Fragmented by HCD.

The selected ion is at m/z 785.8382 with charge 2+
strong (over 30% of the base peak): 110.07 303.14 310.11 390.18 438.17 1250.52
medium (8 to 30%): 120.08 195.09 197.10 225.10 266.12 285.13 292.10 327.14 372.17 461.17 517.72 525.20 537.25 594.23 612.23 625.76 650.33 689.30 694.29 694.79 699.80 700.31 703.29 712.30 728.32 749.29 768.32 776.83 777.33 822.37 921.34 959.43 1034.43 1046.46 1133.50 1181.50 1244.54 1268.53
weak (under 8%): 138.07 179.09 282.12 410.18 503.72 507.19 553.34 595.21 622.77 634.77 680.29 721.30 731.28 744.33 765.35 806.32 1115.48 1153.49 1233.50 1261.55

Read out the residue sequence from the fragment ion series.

The precursor appears at m/z 785.8382 with charge 2+; its neutral mass is 1569.662 Da.

From the C-terminus, the y series, with water plus one proton (19.018) as its origin:
y2 303.14: +284.12 = a gap, perhaps F + H
y3 390.18: +87.04 = S
y4 537.25: +147.07 = F
y5 650.33: +113.08 = L/I
y6 765.35: +115.02 = D
y7 822.37: +57.02 = G
y8 959.43: +137.06 = H
y9 1046.46: +87.03 = S
y10 1133.50: +87.04 = S
y11 1261.55: +128.05 = Q
How far from the last y ion to MH+? 309.12 = a stretch that the mass alone does not identify

b series, N-terminal end first, starting from the mass of a proton (1.007):
b 310.11: +309.10 = a stretch that the mass alone does not identify
b 438.17: +128.06 = Q
b 525.20: +87.03 = S
b 612.23: +87.03 = S
b 749.29: +137.06 = H
b 806.32: +57.03 = G
b 921.34: +115.02 = D
b 1034.43: +113.09 = L/I
b 1181.50: +147.07 = F
b 1268.53: +87.03 = S
Last b ion to MH+ minus water: 284.13 = a gap, perhaps F + H

The steps fix <309.10>QSSHGDLFS<284.12>, where a mass stands for residues that they leave open. Mass does not tell L from I, so L stands for either.

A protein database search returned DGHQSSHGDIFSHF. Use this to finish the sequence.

DGH accounts for the 309.10 gap (calc. 309.107).
HF accounts for the 284.12 gap (calc. 284.127).
The peptide's calculated mass is 1569.660 Da.

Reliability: very high, 99%
What each peak is: 303.14 y2, 390.18 y3, 537.25 y4, 650.33 y5, 765.35 y6, 822.37 y7, 959.43 y8, 1046.46 y9, 1133.50 y10, 1261.55 y11, 699.80 y12^2, 728.32 y13^2, 310.11 b3, 438.17 b4, 525.20 b5, 612.23 b6, 749.29 b7, 806.32 b8, 921.34 b9, 461.17 b9^2, 1034.43 b10, 517.72 b10^2, 1181.50 b11, 1268.53 b12, 634.77 b12^2, 703.29 b13^2, 285.13 y2-H2O, 372.17 y3-H2O, 1115.48 y10-H2O, 1244.54 y11-NH3, 622.77 y11-NH3^2, 292.10 b3-H2O, 507.19 b5-H2O, 594.23 b6-H2O, 595.21 b6-NH3, 731.28 b7-H2O, 1250.52 b12-H2O, 625.76 b12-H2O^2, 694.29 b13-H2O^2, 282.12 a3, 410.18 a4, 721.30 a7, 776.83 precursor-H2O^2, 777.33 precursor-NH3^2, 195.09 int. GH, 197.10 int. SH-CO, 225.10 int. SH, 266.12 int. HQ, 110.07 Imm-H, 120.08 Imm-F, 694.79 b13-H2O^2 iso1